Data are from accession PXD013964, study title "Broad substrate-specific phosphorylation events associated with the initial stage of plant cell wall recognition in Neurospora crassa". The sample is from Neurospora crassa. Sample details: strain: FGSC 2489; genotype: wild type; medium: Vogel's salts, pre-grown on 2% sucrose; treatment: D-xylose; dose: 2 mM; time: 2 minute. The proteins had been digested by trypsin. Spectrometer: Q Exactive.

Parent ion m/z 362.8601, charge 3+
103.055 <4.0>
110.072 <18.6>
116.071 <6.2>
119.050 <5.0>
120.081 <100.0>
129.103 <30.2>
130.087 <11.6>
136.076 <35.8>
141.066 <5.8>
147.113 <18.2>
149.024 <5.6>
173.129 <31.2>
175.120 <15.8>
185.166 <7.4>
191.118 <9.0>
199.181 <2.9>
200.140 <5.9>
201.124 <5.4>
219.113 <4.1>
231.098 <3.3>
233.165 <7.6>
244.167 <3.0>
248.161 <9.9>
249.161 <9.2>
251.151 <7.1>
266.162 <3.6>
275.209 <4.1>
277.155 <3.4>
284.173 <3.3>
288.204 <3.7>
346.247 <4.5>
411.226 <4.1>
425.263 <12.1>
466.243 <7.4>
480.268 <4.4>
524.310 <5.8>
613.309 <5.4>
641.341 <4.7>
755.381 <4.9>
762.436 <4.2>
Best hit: LFANTDHLR
Confidence: very high
Modifications: none; Molecular formula: C48H75N15O14; Precursor error: -3.1 ppm; Explained intensity: 38%; Backbone bonds with an ion: 5 of 8; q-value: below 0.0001; Protein match: Phosphoglycerate mutase (NCU07258, Q7S957); Order taken from the database: L1-A3, T5-D6
Identified fragments:
103.055 <4.0> "n/a"
110.072 <18.6> "immonium H"
116.071 <6.2> "n/a"
119.050 <5.0> "n/a"
120.081 <100.0> "immonium F"
129.103 <30.2> "n/a"
130.087 <11.6> "n/a"
136.076 <35.8> "n/a"
141.066 <5.8> "n/a"
147.113 <18.2> "n/a"
149.024 <5.6> "n/a"
173.129 <31.2> "n/a"
175.120 <15.8> "y1"
185.166 <7.4> "n/a"
191.118 <9.0> "n/a"
199.181 <2.9> "n/a"
200.140 <5.9> "n/a"
201.124 <5.4> "n/a"
219.113 <4.1> "n/a"
231.098 <3.3> "n/a"
233.165 <7.6> "a2"
244.167 <3.0> "n/a"
248.161 <9.9> "n/a"
249.161 <9.2> "n/a"
251.151 <7.1> "n/a"
266.162 <3.6> "n/a"
275.209 <4.1> "n/a"
277.155 <3.4> "n/a"
284.173 <3.3> "n/a"
288.204 <3.7> "y2"
346.247 <4.5> "n/a"
411.226 <4.1> "n/a"
425.263 <12.1> "y3"
466.243 <7.4> "n/a"
480.268 <4.4> "n/a"
524.310 <5.8> "n/a"
613.309 <5.4> "n/a"
641.341 <4.7> "y5"
755.381 <4.9> "y6"
762.436 <4.2> "n/a"